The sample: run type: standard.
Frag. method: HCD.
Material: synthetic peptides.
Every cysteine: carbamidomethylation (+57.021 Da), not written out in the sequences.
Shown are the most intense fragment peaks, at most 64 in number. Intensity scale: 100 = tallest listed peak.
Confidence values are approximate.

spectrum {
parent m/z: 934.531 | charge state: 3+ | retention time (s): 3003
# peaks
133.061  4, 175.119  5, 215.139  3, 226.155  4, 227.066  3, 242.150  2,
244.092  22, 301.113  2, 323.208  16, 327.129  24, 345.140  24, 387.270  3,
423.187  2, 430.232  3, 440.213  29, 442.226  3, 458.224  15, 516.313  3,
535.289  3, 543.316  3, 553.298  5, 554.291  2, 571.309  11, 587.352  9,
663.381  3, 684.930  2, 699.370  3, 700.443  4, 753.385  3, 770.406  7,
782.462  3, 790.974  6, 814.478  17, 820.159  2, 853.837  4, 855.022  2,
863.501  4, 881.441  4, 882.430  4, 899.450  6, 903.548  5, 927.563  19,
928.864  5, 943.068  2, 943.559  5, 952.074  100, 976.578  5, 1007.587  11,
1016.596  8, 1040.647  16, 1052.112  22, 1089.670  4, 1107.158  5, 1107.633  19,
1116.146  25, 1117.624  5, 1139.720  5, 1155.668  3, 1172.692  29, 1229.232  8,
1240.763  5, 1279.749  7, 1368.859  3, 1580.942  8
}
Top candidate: DQTLLQAEPPKPDKTVILNIAEIVR (confidence 99%)
Observed mass: 2800.571 Da
Order not shown by the fragments: D1-Q2, P12-D13, I23-V24
Marked peaks: 175.119 y1+, 215.139 int. TL, 226.155 int. PK, 227.066 b2-NH3+, 242.150 int. LQ, 244.092 b2+, 323.208 int. PPK, 327.129 b3-H2O+, 345.140 b3+, 387.270 y3+, 430.232 a4+, 440.213 b4-H2O+, 458.224 b4+, 516.313 y4+, 535.289 int. PPKPD, 543.316 a5+, 553.298 b5-H2O+, 571.309 b5+, 587.352 y5+, 663.381 int. PPKPDK, 684.930 y12++, 699.370 b6+, 700.443 y6+, 753.385 b7-NH3+, 770.406 b7+, 782.462 y14-NH3++, 790.974 y14++, 814.478 y7+, 855.022 y15++, 881.441 b8-H2O+, 882.430 b8-NH3+, 899.450 b8+, 903.548 y16++, 927.563 y8+, 928.864 parent-NH3+++, 943.068 y17-H2O++, 943.559 y17-NH3++, 952.074 y17++, 1007.587 y18-H2O++, 1016.596 y18++, 1040.647 y9+, 1052.112 y19++, 1107.633 y20-NH3++, 1116.146 y20++, 1139.720 y10+, 1172.692 y21++, 1229.232 y22++, 1240.763 y11+, 1279.749 y23++, 1368.859 y12+, 1580.942 y14+